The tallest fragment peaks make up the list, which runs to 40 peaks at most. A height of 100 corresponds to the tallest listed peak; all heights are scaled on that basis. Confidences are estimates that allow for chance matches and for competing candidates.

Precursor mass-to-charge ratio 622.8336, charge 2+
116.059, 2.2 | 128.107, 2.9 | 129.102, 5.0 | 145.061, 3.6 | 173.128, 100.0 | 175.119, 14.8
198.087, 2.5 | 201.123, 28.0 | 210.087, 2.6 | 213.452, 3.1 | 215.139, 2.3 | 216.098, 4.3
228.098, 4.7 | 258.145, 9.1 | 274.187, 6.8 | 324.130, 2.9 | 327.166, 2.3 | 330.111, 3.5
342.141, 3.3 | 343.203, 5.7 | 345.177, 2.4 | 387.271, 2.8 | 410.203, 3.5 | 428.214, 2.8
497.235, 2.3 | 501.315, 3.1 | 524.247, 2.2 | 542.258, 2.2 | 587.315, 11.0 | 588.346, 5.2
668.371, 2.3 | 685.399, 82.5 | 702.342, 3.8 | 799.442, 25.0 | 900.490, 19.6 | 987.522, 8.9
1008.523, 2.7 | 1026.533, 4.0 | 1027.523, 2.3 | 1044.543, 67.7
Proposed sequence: SIGSTNPSNIVR
Confidence: very high
Mods: none; Bond coverage: 10 of 11; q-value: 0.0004; Protein's organism: Legionella pneumophila; Precursor neutral mass: 1243.653 Da
Identified fragments:
116.059, 2.2 ? | 128.107, 2.9 ? | 129.102, 5.0 ? | 145.061, 3.6 GS internal | 173.128, 100.0 a2 | 175.119, 14.8 y1
198.087, 2.5 TN-H2O internal | 201.123, 28.0 b2 | 210.087, 2.6 ? | 213.452, 3.1 ? | 215.139, 2.3 ? | 216.098, 4.3 TN internal
228.098, 4.7 ? | 258.145, 9.1 b3 | 274.187, 6.8 y2 | 324.130, 2.9 ? | 327.166, 2.3 b4-H2O | 330.111, 3.5 ?
342.141, 3.3 ? | 343.203, 5.7 y6²⁺ | 345.177, 2.4 b4 | 387.271, 2.8 y3 | 410.203, 3.5 ? | 428.214, 2.8 b5-H2O
497.235, 2.3 ? | 501.315, 3.1 y4 | 524.247, 2.2 ? | 542.258, 2.2 b6-H2O | 587.315, 11.0 ? | 588.346, 5.2 y5
668.371, 2.3 y6-NH3 | 685.399, 82.5 y6 | 702.342, 3.8 ? | 799.442, 25.0 y7 | 900.490, 19.6 y8 | 987.522, 8.9 y9
1008.523, 2.7 ? | 1026.533, 4.0 y10-H2O | 1027.523, 2.3 y10-NH3 | 1044.543, 67.7 y10

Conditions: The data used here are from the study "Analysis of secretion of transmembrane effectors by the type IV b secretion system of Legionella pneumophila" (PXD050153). Species of origin: Legionella pneumophila. Enzymatic digestion was performed using trypsin. These are HCD spectra acquired on Q Exactive.